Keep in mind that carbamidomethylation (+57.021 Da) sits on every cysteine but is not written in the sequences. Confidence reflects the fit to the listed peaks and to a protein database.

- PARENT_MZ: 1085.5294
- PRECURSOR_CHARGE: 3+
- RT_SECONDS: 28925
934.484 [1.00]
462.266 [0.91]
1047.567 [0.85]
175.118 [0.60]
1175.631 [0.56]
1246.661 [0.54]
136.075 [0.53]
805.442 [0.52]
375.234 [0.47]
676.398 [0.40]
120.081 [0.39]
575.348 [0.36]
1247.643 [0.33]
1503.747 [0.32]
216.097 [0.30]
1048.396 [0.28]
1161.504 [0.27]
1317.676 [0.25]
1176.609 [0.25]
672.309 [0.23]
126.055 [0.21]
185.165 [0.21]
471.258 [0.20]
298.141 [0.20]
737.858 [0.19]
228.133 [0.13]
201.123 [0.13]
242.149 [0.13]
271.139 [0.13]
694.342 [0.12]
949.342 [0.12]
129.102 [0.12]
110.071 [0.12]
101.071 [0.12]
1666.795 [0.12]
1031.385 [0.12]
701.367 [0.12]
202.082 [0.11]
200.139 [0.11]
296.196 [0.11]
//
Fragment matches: 934.484: y8 | 462.266: y4 | 1047.567: y9 | 175.118: y1 | 1175.631: y10 | 1246.661: y11 | 136.075: immonium Y | 805.442: y7 | 375.234: y3 | 676.398: y6 | 575.348: y5 | 1503.747: y14 | 216.097: int TN | 1161.504: b11 | 298.141: b3-H2O | 228.133: int NI | 201.123: int SL | 242.149: int QL | 271.139: int AAQ | 949.342: b9 | 101.071: immonium Q | 1031.385: b10-NH3 | 200.139: int NI-CO
Proposed sequence: DSLGGNCNMVLVTNIYGEAAQLEETLSSLR 90%
Molecular formula: C136H224N38O50S2 | Calculated mass: 3253.5595 Da | Error: +2.1 ppm | Intensity explained: 72% | Protein: Kinesin-like protein KIF9 (KIF9, Q9HAQ2) | Residues: 303-332 | Taxon: Homo sapiens

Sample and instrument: Source species: Homo sapiens. Recorded for this sample: material: ejaculated spermatozoa. The protease here was trypsin. Fragmentation used: HCD.